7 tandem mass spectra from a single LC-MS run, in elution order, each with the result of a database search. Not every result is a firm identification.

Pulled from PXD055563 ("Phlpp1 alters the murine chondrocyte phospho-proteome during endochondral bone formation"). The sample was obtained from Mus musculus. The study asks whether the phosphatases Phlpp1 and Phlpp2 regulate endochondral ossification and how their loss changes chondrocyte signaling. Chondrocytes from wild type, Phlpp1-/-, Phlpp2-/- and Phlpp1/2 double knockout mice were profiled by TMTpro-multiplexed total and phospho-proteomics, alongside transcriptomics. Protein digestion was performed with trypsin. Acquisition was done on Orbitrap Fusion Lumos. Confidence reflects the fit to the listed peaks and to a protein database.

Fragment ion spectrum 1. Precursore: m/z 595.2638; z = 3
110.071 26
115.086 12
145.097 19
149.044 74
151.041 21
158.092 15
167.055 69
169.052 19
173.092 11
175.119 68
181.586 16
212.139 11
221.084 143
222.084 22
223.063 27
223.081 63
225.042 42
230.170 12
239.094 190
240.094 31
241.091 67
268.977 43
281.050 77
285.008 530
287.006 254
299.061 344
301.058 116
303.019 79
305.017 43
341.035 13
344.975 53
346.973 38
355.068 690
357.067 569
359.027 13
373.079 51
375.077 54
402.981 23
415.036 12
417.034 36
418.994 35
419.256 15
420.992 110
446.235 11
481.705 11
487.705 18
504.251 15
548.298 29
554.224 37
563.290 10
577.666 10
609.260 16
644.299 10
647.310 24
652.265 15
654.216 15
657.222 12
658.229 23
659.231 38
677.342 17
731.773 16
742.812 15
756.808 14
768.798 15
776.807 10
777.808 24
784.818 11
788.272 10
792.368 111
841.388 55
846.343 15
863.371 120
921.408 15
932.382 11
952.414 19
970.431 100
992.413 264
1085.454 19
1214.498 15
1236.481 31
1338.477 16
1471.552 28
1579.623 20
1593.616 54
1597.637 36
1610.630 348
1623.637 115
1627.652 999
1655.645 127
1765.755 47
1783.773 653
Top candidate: [TMTpro]-NEEDEGHSNSSPR and a sodium ion in place of a proton (+21.982 Da), position not fixed by the fragments
Assignment confidence: low
Alternatives: n/a
Peak labels: immonium H at 110.071 | y1-NH3 at 158.092 | y1 at 175.119 | b1 at 419.256 | y4 at 446.235 | y9-H2O++ at 487.705 | b2 at 548.298 | y10++ at 554.224 | y6 at 647.310 | b3 at 677.342 | b11++ at 756.808 | b4 at 792.368 | y8 at 841.388 | y9 at 992.413 | y11 at 1236.481 | parent at 1783.773

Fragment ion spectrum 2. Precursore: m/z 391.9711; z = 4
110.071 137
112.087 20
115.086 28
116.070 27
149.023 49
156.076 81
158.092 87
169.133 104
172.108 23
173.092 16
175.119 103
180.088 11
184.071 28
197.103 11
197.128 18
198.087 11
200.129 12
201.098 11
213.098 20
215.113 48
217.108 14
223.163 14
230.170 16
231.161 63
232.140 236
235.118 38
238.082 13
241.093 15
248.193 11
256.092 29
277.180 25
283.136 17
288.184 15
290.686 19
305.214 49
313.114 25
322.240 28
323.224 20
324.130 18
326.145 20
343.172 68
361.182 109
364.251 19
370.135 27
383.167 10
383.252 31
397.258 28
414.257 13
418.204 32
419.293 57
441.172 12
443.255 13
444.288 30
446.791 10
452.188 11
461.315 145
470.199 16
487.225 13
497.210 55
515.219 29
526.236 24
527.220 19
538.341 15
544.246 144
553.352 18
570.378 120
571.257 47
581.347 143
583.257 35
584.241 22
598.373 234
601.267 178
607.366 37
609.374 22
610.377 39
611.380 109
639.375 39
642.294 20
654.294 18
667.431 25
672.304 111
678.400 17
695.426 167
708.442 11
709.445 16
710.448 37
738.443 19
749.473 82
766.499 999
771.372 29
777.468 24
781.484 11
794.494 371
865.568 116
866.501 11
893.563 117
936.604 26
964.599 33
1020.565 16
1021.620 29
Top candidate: [TMTpro]-RHPVVAGGS[Dehydrated]GEGR
Assignment confidence: medium
Alternatives: [TMTpro]-RHPVVAGGSGE[Dehydrated]GR, very low
Localization is not certain.
Source protein: La-related protein 1 (Larp1, Q6ZQ58)
Protein's organism: Mus musculus
Peak labels (first sequence): immonium H at 110.071 | immonium R-NH3 at 112.087 | y1-NH3 at 158.092 | internal PV-CO at 169.133 | y1 at 175.119 | internal GGS[Dehydrated] at 184.071 | internal PV at 197.128 | b2+++ at 200.129 | y2-NH3 at 215.113 | b1++ at 231.161 | y2 at 232.140 | internal HP at 235.118 | internal S[Dehydrated]GE-H2O at 238.082 | internal GGS[Dehydrated]G at 241.093 | internal S[Dehydrated]GE at 256.092 | b2-H2O++ at 290.686 | whole tag at 305.214 | internal GS[Dehydrated]GE at 313.114 | y3-H2O at 343.172 | y3 at 361.182 | y4 at 418.204 | b1 at 461.315 | y5-NH3 at 470.199 | y5 at 487.225 | y6-H2O at 526.236 | y6-NH3 at 527.220 | y6 at 544.246 | a2 at 570.378 | b2-NH3 at 581.347 | y7-H2O at 583.257 | y7-NH3 at 584.241 | b2 at 598.373 | y7 at 601.267 | y8-H2O at 654.294 | a3 at 667.431 | y8 at 672.304 | b3-NH3 at 678.400 | b3 at 695.426 | a4 at 766.499 | y9 at 771.372 | b4-NH3 at 777.468 | b4 at 794.494 | a5 at 865.568 | b5 at 893.563 | a6 at 936.604 | b6 at 964.599 | b7 at 1021.620

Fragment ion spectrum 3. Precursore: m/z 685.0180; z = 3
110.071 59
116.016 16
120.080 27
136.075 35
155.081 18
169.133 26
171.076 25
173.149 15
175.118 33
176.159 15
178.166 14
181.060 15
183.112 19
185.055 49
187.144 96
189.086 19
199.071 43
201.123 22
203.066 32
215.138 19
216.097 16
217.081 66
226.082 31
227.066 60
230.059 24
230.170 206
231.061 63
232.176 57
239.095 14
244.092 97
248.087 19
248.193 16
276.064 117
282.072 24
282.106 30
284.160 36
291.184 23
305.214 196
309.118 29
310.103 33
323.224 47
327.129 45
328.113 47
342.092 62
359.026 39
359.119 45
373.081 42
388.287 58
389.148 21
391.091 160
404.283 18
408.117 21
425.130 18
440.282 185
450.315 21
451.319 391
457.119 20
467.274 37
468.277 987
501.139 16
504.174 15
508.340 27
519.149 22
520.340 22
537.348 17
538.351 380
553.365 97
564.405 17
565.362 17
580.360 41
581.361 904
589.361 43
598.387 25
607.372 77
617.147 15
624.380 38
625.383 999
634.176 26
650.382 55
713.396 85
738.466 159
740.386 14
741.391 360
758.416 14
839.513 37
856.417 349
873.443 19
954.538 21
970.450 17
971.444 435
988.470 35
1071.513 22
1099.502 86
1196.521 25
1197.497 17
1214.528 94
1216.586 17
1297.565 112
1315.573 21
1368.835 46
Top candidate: [TMTpro]-YIC[Carbamidomethyl]DN[Deamidated]QDTISSK[TMTpro]
Assignment confidence: high
Alternatives: n/a
Mods: a TMTpro tag on the N-terminus, carbamidomethylation on C3, deamidation on N5 and a TMTpro tag on K12
Molecular formula: C75[13C]14H143N17[15N]4O31S
Share of listed intensity explained: 79%
Cleavages seen: 11 of 11
Source protein: Albumin (ALB, P02769)
Protein's organism: Bos taurus
Residues the ladder does not order: none
Peak labels: immonium Y at 136.075 | internal IS-H2O at 183.112 | internal TI-CO at 187.144 | internal DT-CO at 189.086 | internal DT-H2O at 199.071 | internal IS at 201.123 | internal DN[Deamidated]-CO at 203.066 | internal TI at 215.138 | internal N[Deamidated]Q-CO at 216.097 | internal DT at 217.081 | internal DN[Deamidated] at 231.061 | internal N[Deamidated]Q at 244.092 | internal C[Carbamidomethyl]D at 276.064 | whole tag at 305.214 | internal DN[Deamidated]Q at 359.119 | internal IC[Carbamidomethyl]D at 389.148 | internal C[Carbamidomethyl]DN[Deamidated] at 391.091 | a1 at 440.282 | y1 at 451.319 | b1 at 468.277 | internal IC[Carbamidomethyl]DN[Deamidated] at 504.174 | internal C[Carbamidomethyl]DN[Deamidated]Q at 519.149 | y2-H2O at 520.340 | y2 at 538.351 | a2 at 553.365 | b2 at 581.361 | y3-H2O at 607.372 | y3 at 625.383 | a3 at 713.396 | y4 at 738.466 | b3 at 741.391 | y5 at 839.513 | b4 at 856.417 | y6 at 954.538 | b5 at 971.444 | a6 at 1071.513 | b6 at 1099.502 | b7-H2O at 1196.521 | b7-NH3 at 1197.497 | b7 at 1214.528 | b8-H2O at 1297.565 | b8 at 1315.573

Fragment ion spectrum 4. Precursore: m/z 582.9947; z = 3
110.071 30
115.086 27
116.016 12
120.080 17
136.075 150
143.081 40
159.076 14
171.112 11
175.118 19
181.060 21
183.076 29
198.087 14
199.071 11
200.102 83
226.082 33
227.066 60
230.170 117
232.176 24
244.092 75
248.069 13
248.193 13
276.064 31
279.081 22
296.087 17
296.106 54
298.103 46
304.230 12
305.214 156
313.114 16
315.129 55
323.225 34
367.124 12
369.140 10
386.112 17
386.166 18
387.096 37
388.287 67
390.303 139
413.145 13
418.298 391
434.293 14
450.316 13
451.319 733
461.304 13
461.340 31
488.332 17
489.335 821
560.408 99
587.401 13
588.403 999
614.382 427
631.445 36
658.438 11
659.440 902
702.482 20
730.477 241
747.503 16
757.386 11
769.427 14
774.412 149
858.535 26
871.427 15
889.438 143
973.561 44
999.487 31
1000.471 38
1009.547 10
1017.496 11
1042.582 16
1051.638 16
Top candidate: [TMTpro]-IAVAAQN[Deamidated]C[Carbamidomethyl]YK[TMTpro]
Assignment confidence: high
Alternatives: n/a
Mods: a TMTpro tag on the N-terminus, deamidation on N7, carbamidomethylation on C8 and a TMTpro tag on K10
Molecular formula: C65[13C]14H129N15[15N]4O22S
Share of listed intensity explained: 86%
Cleavages seen: 9 of 9
Source protein: Triosephosphate isomerase (Tpi1, P17751)
Protein's organism: Mus musculus
Residues the ladder does not order: none
Peak labels: internal AA-CO at 115.086 | immonium Y at 136.075 | internal AA at 143.081 | internal AV at 171.112 | internal AQ at 200.102 | internal QN[Deamidated] at 244.092 | internal N[Deamidated]C[Carbamidomethyl]-CO at 248.069 | internal N[Deamidated]C[Carbamidomethyl] at 276.064 | whole tag at 305.214 | internal AQN[Deamidated] at 315.129 | internal AAQN[Deamidated] at 386.166 | a1 at 390.303 | b1 at 418.298 | y1-NH3 at 434.293 | y1 at 451.319 | a2 at 461.340 | b2 at 489.335 | a3 at 560.408 | b3 at 588.403 | y2 at 614.382 | a4 at 631.445 | b4 at 659.440 | a5 at 702.482 | b5 at 730.477 | y3-NH3 at 757.386 | y3 at 774.412 | b6 at 858.535 | y4-H2O at 871.427 | y4 at 889.438 | b7 at 973.561 | y5-NH3 at 1000.471 | y5 at 1017.496

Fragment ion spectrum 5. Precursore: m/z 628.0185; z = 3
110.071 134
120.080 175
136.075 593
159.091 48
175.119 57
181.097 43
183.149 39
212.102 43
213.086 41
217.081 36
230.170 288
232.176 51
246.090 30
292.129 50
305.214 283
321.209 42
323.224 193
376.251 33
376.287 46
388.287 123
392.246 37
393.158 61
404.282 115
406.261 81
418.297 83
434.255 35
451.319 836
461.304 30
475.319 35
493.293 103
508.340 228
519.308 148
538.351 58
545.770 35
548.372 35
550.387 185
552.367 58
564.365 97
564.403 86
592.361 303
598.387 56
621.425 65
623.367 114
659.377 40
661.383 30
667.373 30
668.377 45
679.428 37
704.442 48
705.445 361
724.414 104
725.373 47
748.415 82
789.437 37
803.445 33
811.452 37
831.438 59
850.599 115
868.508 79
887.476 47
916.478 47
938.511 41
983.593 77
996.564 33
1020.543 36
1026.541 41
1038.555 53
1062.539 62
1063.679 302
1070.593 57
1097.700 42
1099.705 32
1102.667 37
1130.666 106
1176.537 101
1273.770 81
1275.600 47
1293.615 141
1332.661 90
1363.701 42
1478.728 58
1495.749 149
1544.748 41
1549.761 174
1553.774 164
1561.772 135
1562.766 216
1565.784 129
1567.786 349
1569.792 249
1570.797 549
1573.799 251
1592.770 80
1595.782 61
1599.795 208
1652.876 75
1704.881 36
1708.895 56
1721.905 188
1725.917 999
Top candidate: [TMTpro]-TLYEQEIEVK[TMTpro], carrying a sodium ion in place of a proton (+21.982 Da) at an undetermined site
Assignment confidence: low
Alternatives: n/a
Peak labels: immonium Y at 136.075 | whole tag at 305.214 | b1 at 406.261 | y1 at 451.319 | y2 at 550.387 | y3 at 679.428 | b4 at 811.452 | b8 at 1332.661 | y8 at 1363.701

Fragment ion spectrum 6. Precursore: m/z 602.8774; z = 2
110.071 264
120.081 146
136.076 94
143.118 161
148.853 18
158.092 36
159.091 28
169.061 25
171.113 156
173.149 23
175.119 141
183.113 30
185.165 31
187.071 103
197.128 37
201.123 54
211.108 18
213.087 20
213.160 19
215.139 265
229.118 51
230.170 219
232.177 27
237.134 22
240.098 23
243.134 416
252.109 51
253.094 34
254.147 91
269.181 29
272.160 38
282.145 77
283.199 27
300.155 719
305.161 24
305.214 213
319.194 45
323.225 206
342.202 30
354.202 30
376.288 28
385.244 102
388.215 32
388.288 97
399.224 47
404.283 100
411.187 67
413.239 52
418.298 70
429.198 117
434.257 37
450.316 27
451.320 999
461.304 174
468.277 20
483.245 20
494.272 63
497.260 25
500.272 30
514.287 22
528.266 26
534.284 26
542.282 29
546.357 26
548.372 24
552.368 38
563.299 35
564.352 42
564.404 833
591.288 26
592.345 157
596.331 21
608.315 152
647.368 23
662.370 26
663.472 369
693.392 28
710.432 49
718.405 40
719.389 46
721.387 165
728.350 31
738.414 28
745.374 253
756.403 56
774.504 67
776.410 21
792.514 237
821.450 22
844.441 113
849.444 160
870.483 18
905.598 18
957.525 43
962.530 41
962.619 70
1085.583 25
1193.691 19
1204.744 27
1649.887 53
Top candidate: IEGLEVLK[TMTpro]
Assignment confidence: high
Alternatives: n/a
Mods: a TMTpro tag on K8
Molecular formula: C49[13C]7H98N10[15N]2O16
Share of listed intensity explained: 56%
Cleavages seen: 6 of 7
Source protein: Protein phosphatase 1 regulatory subunit 7 (Ppp1r7, Q3UM45)
Protein's organism: Mus musculus
Residues the ladder does not order: I1-E2
Peak labels: internal GL-CO at 143.118 | internal EG-H2O at 169.061 | internal GL at 171.113 | internal VL-CO at 185.165 | internal EG at 187.071 | internal EV-CO at 201.123 | internal EV-H2O at 211.108 | internal VL at 213.160 | a2 at 215.139 | internal EV at 229.118 | b2 at 243.134 | a3 at 272.160 | b3-H2O at 282.145 | b3 at 300.155 | whole tag at 305.214 | internal LEV at 342.202 | a4 at 385.244 | internal GLEV at 399.224 | b4 at 413.239 | internal EGLE at 429.198 | y1 at 451.320 | a5 at 514.287 | b5 at 542.282 | y2 at 564.404 | y3 at 663.472 | y4-H2O at 774.504 | y4 at 792.514 | y5 at 905.598 | y6 at 962.619 | parent at 1204.744

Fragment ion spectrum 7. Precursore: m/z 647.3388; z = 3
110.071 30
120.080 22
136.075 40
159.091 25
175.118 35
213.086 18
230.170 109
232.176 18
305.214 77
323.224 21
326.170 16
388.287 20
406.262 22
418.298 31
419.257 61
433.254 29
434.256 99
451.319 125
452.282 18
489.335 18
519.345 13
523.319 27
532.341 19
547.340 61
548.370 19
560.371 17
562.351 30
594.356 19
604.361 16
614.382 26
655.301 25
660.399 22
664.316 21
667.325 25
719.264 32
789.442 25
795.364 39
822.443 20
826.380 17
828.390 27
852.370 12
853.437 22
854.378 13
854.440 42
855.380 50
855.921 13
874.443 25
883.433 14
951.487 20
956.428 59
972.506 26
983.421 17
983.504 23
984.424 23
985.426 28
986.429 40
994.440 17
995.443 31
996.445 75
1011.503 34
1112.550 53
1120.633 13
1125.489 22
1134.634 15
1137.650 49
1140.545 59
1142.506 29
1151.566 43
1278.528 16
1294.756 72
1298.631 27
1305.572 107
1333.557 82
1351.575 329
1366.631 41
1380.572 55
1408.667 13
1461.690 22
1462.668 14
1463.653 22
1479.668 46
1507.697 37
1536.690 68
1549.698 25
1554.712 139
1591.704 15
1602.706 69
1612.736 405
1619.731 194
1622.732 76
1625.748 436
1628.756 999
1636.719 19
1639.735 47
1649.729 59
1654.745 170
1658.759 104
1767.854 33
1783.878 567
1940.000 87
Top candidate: [TMTpro]-NLQEAEEWYK[TMTpro] plus a sodium ion in place of a proton (+21.982 Da), site not determined
Assignment confidence: low
Alternatives: n/a
Peak labels: immonium Y at 136.075 | immonium W at 159.091 | whole tag at 305.214 | b1 at 419.257 | y1 at 451.319 | b2 at 532.341 | y2 at 614.382 | b3 at 660.399 | b4 at 789.442 | a6 at 983.504 | b6 at 1011.503 | a7 at 1112.550 | b7 at 1140.545 | y6 at 1151.566 | y8 at 1408.667 | parent at 1940.000